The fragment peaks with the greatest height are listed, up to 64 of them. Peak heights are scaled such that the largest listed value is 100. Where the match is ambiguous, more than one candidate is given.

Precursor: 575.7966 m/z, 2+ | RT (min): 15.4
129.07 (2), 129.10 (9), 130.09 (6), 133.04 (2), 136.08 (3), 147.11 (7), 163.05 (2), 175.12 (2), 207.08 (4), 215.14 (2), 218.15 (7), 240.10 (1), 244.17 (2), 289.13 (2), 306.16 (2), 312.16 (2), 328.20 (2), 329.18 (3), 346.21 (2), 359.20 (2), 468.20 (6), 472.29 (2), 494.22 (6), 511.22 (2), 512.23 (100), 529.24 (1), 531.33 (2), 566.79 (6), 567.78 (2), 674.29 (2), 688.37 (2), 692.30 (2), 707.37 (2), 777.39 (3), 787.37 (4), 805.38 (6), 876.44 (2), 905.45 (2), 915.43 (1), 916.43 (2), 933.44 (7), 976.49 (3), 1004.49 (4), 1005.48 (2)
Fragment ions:
147.11	y1 +K
218.15	y2 +A
346.21	y3 +Q
529.24	b4
692.30	b5 +Y
805.38	b6 +L
933.44	b7 +Q
129.10	y1-H2O
130.09	y1-NH3
328.20	y3-H2O
329.18	y3-NH3
240.10	b2-H2O
511.22	b4-H2O
674.29	b5-H2O
787.37	b6-H2O
915.43	b7-H2O
777.39	a6
905.45	a7
566.79	parent-H2O 2+
136.08	imm(Y)
916.43	b7-H2O isotope
Candidate: EQDRYLQAK
How sure: confident
Elemental formula: C49H79N15O17; Calculated monoisotopic mass: 1149.5778 Da; Precursor mass error: +0.7 ppm; Intensity explained: 33%; Backbone bonds with an ion: 5 of 8; Protein: Snake venom metalloproteinase-disintegrin-like mocarhagin (Q10749); Position in protein: 196-204; Neutral mass: 1149.579 Da; Cleavage: one end was not made by the enzyme; Order taken from the database: E1-R4

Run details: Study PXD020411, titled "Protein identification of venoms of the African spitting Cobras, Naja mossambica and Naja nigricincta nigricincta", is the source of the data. Species listed for the study: Naja mossambica and Naja nigricincta nigricincta. Sample details: material: venom; extract: unstained SDS-PAGE, in-gel trypsin digestion; method: DDA re-run with precursor exclusion list. Cleaved with trypsin.